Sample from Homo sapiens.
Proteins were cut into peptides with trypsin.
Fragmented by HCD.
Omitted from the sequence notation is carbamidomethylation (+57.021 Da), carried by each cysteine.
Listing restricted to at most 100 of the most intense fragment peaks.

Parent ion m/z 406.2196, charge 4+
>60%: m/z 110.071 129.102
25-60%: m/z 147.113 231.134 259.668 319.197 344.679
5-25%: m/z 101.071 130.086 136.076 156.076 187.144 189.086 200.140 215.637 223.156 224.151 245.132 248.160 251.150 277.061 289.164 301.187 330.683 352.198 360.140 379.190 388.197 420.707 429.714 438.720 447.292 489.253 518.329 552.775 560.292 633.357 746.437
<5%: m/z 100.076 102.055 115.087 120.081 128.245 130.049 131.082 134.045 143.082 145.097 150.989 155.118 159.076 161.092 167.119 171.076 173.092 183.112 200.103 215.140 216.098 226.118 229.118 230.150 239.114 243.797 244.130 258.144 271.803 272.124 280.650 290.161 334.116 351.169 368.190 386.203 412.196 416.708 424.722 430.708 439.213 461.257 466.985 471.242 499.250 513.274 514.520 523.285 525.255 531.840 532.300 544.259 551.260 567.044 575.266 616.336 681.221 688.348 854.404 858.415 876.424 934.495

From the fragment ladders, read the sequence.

A precursor at m/z 406.2196 with charge 4+ means a neutral mass of 1620.849 Da.

The y-ion series, read from the C-terminus, with a start of 19.018 (water plus a proton):
y1 147.113: +128.095 = K
y2 248.160: +101.047 = T
y3 319.197: +71.037 = A
y4 447.292: +128.095 = K
y5 518.329: +71.037 = A
y6 633.357: +115.028 = D
y7 746.437: +113.080 = L/I
Intact peptide (MH+) less the final y ion: 875.42 = an open gap

Here is the b series, read from the N-terminus and starting from a proton (1.007):
b2 251.150: +250.143 = perhaps H + L/I (order unknown)
b3 352.198: +101.048 = T
b4 489.253: +137.055 = H
b5 560.292: +71.039 = A
b6 688.348: +128.056 = Q
b8 876.424: +188.076 = perhaps G + M, or S + T (order unknown)

What the steps support is [250.143 Da]THAQ[188.076 Da]LDAKATK; they leave the rest open. Leu and Ile weigh the same, so both are written L.

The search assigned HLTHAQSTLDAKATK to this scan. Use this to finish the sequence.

Gap 250.143 -> HL (250.143)
Gap 188.076 -> ST (188.080)
Calculated mass 1620.858 Da; observed 1620.849 Da.

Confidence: fairly confident
Peak assignments: 101.07 immonium Q; 110.07 immonium H; 129.10 y(1)-H2O+; 130.09 y(1)-NH3+; 145.10 int AT-CO; 147.11 y(1)+; 161.09 int ST-CO; 171.08 int ST-H2O; 173.09 int AT; 187.14 int LT-CO; 189.09 int ST; 200.10 int AQ; 200.14 int AK; 215.14 int LT; 215.64 y(4)-NH3++; 216.10 int QS; 223.16 a(2)+; 224.15 y(4)++; 229.12 int LD; 230.15 y(2)-H2O+; 231.13 y(2)-NH3+; 239.11 int TH; 245.13 b(4)++; 248.16 y(2)+; 251.15 b(2)+; 259.67 y(5)++; 280.65 b(5)++; 301.19 y(3)-H2O+; 319.20 y(3)+; 344.68 b(6)++; 352.20 b(3)+; 379.19 b(7)-H2O++; 386.20 int DAKA; 388.20 b(7)++; 429.71 b(8)-H2O++; 438.72 b(8)++; 447.29 y(4)+; 471.24 b(4)-H2O+; 489.25 b(4)+; 518.33 y(5)+; 532.30 a(5)+; 544.26 b(10)-NH3++; 552.78 b(10)++; 560.29 b(5)+; 633.36 y(6)+; 688.35 b(6)+; 746.44 y(7)+; 858.42 b(8)-H2O+; 876.42 b(8)+